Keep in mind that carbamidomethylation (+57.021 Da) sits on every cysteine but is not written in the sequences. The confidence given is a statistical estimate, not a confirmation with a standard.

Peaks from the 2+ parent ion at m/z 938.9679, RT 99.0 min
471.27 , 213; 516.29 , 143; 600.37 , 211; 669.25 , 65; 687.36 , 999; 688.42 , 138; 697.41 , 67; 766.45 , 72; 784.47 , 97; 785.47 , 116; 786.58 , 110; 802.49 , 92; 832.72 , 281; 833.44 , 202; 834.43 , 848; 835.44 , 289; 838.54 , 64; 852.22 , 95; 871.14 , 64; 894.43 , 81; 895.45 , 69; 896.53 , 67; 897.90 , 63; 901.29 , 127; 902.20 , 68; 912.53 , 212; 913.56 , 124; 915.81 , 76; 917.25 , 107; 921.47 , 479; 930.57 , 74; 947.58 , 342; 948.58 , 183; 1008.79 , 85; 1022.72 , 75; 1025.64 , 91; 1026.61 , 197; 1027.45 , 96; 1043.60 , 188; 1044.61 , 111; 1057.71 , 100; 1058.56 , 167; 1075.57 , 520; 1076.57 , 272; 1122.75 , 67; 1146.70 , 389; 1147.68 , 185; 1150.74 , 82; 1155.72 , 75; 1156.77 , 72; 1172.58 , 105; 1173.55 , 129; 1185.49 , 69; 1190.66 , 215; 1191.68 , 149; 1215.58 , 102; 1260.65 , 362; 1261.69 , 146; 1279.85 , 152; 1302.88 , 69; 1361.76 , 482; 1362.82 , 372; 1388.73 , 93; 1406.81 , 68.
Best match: SSIDITNAQLFSETQGR[Label:13C(6)15N(4)]
Certainty: confident, 99%
Elemental formula: C72[13C]6H127N19[15N]4O30
Calculated mass: 1875.9202 Da
Error: +0.6 ppm
Share of listed intensity explained: 73%
Taxon: Staphylococcus aureus
Observed mass: 1875.921 Da
Matched peaks: y4 (471.27) | y5 (600.37) | y6 (687.36) | y7 (834.43) | y8 (947.58) | y9 (1075.57) | y10 (1146.70) | y11 (1260.65) | y12 (1361.76) | y15²⁺ (852.22) | b5 (516.29) | b8 (802.49) | b10 (1043.60) | b11 (1190.66) | b13 (1406.81) | y9-NH3 (1058.56) | b8-H2O (784.47) | b8-NH3 (785.47) | b9-H2O (912.53) | b10-H2O (1025.64) | b10-NH3 (1026.61) | b11-H2O (1172.58) | b11-NH3 (1173.55) | b13-H2O (1388.73) | y6 13C (688.42) | y7 13C (835.44) | b9-H2O 13C (913.56) | y8 13C (948.58) | b10-NH3 13C (1027.45) | b10 13C (1044.61) | y9 13C (1076.57) | y10 13C (1147.68) | b11 13C (1191.68) | y11 13C (1261.69) | y12 13C (1362.82)

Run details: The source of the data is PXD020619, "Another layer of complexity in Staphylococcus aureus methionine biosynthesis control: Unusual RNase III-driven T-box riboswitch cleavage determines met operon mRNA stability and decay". Sample: Staphylococcus aureus subsp. aureus str. Newman. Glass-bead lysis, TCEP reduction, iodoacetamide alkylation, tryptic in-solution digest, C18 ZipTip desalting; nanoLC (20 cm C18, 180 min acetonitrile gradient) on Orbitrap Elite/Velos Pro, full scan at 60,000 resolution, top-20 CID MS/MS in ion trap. The proteins had been digested by trypsin. Fragmentation type: CID. The fragment scans are low resolution (about ±0.5 m/z).